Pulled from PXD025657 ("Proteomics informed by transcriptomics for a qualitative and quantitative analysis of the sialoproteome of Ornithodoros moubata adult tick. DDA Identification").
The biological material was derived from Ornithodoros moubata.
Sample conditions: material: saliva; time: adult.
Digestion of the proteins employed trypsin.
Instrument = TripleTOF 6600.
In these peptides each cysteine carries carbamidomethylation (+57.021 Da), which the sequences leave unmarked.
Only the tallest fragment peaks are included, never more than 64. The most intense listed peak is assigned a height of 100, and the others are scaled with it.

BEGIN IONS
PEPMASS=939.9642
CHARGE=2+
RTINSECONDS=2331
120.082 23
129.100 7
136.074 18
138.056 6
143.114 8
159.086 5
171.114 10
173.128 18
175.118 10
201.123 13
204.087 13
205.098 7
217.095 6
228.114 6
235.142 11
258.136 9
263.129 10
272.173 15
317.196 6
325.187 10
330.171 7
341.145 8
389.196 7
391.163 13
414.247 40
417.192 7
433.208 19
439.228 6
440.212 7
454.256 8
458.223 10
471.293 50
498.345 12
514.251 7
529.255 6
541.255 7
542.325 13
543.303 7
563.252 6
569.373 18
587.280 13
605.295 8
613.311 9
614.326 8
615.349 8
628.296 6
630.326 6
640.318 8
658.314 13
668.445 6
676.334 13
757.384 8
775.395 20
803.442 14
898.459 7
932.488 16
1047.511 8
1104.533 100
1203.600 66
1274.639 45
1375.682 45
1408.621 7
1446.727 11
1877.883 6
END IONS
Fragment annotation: 471.293 y4 | 542.325 y5 | 803.442 y8 | 932.488 y9 | 1047.511 y10 | 1104.533 y11 | 1203.600 y12 | 1274.639 y13 | 1375.682 y14 | 1446.727 y15 | 205.098 b2 | 433.208 b4 | 605.295 b6 | 676.334 b7 | 775.395 b8 | 587.280 b6-H2O | 658.314 b7-H2O | 757.384 b8-H2O | 171.114 int(GL) | 325.187 int(PNI) | 391.163 int(EGGF) | 120.082 imm(F)
Sequence: FGLDATAVGDEGGFAPNIK
Match probability: 99%
Precursor mass error: -1.1 ppm; Intensity explained: 57%; Bonds covered: 11 of 18; Order not fixed by the main ion series: F1-G2, L3-D4, G12-F14, P16-K19